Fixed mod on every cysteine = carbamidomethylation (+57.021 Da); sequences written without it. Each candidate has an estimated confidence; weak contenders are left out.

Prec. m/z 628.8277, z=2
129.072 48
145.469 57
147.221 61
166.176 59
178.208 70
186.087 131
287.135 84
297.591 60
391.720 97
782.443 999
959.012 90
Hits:
  ANTSTPPATTPAK, probability 0.90
Mods: none; Molecular formula: C53H89N15O20; Calculated monoisotopic mass: 1255.6408 Da; Error: +0.0 ppm; Bond coverage: 3 of 12; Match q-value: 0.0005; Neutral mass: 1255.641 Da
Marked peaks:
782.443	y8
391.720	y8^2
186.087	b2
287.135	b3

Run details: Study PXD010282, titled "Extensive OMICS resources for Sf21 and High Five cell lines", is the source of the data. The study covers Spodoptera frugiperda and Trichoplusia ni. The sample: strain: High Five; material: cells; extract: tryptic peptides, high pH reversed-phase prefractionated; method: MaxQuant Andromeda peak list, HCD FTMS. Enzyme: trypsin. Fragments with a clear isotope pattern were recalculated as singly charged ions.